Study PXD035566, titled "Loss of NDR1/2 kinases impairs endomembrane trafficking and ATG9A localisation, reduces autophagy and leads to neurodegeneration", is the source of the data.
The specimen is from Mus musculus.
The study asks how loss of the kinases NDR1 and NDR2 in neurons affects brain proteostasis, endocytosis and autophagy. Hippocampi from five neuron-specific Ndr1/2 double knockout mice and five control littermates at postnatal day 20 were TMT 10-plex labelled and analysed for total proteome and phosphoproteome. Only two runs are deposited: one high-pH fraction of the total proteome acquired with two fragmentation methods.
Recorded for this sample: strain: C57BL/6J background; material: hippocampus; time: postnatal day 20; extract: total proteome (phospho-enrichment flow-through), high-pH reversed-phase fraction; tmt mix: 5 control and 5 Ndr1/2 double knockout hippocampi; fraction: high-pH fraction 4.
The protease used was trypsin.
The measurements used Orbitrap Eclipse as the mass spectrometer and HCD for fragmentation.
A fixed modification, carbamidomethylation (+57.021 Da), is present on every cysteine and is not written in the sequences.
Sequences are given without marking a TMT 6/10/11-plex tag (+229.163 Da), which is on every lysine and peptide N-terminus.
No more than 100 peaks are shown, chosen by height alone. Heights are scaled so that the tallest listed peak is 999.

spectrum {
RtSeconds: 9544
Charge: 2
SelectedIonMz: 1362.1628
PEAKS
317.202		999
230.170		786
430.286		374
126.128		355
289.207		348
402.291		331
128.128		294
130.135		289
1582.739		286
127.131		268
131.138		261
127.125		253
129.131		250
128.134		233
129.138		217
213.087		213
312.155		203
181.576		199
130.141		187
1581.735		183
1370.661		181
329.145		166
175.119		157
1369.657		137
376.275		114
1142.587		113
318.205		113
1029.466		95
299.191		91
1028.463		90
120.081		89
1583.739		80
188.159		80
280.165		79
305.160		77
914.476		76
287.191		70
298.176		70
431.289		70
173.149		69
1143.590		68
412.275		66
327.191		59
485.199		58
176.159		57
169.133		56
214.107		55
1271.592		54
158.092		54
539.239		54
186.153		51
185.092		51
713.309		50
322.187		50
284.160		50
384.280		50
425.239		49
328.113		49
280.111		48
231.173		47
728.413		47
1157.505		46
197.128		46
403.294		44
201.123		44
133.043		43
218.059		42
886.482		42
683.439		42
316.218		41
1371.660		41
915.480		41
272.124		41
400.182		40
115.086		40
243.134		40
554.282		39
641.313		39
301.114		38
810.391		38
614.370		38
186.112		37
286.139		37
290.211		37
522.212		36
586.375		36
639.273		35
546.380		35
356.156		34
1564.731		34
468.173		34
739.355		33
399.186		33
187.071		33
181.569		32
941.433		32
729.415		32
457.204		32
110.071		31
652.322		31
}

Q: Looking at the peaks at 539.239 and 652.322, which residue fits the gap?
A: The residue mass of leucine or isoleucine (L/I) is 113.084, which matches the gap of 113.083.

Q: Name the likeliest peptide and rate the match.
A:
1. SLPSNGELDPDVLESMASLGCFR 0.99

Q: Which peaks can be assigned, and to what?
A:
immonium F	120.081
tag reporter	126.128
tag reporter	127.125
tag reporter	127.131
tag reporter	128.128
tag reporter	128.134
tag reporter	129.131
tag reporter	129.138
tag reporter	130.135
tag reporter	130.141
tag reporter	131.138
immonium C(cam)	133.043
y1-NH3	158.092
y1	175.119
int. PS	185.092
int. GE	187.071
int. SL	201.123
int. DP	213.087
int. GC	218.059
whole tag	230.170
whole tag M+1	231.173
int. EL	243.134
int. LPS-H2O	280.165
a1	289.207
a1 M+1	290.211
int. LPS	298.176
int. NGE	301.114
y2-NH3	305.160
int. PDV	312.155
b1	317.202
b1 M+1	318.205
y2	322.187
int. DPD	328.113
int. PSNG	356.156
a2	402.291
a2 M+1	403.294
b2-H2O	412.275
int. PDVL	425.239
b2	430.286
b2 M+1	431.289
int. PSNGE	485.199
y4-NH3	522.212
y4	539.239
int. PDVLE	554.282
a4	586.375
b4	614.370
int. PDVLES	641.313
y5	652.322
b5	728.413
b5 M+1	729.415
y6	739.355
y7	810.391
a7	886.482
b7	914.476
b7 M+1	915.480
y8	941.433
y9	1028.463
y9 M+1	1029.466
b9	1142.587
b9 M+1	1143.590
y10	1157.505
y12	1369.657
y12 M+1	1370.661
y12 M+2	1371.660
y14	1581.735
y14 M+1	1582.739
y14 M+2	1583.739